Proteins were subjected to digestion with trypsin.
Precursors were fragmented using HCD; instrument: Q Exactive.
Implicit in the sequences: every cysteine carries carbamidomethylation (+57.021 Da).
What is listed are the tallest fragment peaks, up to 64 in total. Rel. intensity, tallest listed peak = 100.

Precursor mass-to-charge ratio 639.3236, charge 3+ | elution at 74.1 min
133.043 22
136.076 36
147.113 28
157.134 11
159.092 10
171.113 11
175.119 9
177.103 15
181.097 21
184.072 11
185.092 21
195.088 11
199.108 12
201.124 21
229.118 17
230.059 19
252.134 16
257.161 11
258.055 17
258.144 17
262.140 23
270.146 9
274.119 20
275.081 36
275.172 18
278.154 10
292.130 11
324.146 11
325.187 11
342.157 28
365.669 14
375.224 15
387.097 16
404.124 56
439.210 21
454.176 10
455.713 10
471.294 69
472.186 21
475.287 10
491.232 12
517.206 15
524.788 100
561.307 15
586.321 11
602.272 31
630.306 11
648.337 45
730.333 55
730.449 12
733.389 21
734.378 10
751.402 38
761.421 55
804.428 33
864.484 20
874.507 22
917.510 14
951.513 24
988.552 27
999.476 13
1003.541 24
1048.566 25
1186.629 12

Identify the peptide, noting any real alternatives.
HGFPYQPTALAFDPVQK
Conf.: 90%

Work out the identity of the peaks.
y4 (471.294); b6 (730.333); imm. Y (136.076); y7 (804.428); b5 (602.272); y1 (147.113); b3 (342.157); y9 (988.552); b4 (439.210); y6 (733.389); y2 (275.172); y2-NH3 (258.144); int PTA-H2O (252.134); y8 (917.510); b6(2+) (365.669); b9 (999.476); b9-H2O(2+) (491.232); y2-H2O (257.161); y5 (586.321); b3-H2O (324.146); b2 (195.088); int PVQ (325.187); b8-H2O(2+) (455.713); int PTA (270.146)
Probable co-eluting peptide: CNEIISWLDK [z=2] - y2 (262.140); b2 (275.081); y3 (375.224); b3 (404.124); b4 (517.206); y4 (561.307); y5 (648.337); y6 (761.421); y7 (874.507); y8 (1003.541)